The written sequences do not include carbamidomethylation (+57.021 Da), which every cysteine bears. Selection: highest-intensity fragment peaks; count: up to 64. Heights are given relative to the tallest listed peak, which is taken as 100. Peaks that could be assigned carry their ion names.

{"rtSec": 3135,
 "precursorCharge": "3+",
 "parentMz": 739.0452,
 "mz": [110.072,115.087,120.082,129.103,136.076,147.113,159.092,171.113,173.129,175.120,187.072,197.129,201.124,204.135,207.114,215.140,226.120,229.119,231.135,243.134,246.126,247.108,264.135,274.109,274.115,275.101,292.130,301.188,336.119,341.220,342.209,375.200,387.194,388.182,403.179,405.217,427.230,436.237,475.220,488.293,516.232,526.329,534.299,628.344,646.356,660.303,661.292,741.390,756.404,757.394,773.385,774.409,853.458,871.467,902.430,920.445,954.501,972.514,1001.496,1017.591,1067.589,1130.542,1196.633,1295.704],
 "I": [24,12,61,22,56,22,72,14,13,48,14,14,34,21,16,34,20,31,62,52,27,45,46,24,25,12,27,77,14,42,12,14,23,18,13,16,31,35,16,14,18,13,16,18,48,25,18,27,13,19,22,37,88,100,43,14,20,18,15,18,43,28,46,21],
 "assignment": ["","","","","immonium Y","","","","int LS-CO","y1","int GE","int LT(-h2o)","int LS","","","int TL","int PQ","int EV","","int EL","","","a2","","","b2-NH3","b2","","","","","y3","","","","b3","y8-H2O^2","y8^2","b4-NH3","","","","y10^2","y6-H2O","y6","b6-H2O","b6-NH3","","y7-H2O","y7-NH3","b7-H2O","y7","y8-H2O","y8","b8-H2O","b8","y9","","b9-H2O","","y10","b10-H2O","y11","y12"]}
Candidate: QYLSGELEVELT(-h2o)PQGTLAER
Reliability: 80%

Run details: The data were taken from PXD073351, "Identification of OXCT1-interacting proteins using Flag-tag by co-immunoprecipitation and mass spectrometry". Sample: Homo sapiens. The study asks how the ketone body enzyme OXCT1, which enters the nucleus after glucose deprivation, acts in liver cancer cells and affects immunotherapy response. Flag-tagged OXCT1 or empty vector was expressed in Huh7 cells with or without glucose deprivation, and interacting proteins were identified by Flag immunoprecipitation and mass spectrometry. The sample: strain: Huh7; material: cells; extract: Flag immunoprecipitate, in-gel trypsin digest. Digestion enzyme: trypsin. Spectra were acquired by HCD fragmentation; the instrument was Q Exactive HF-X.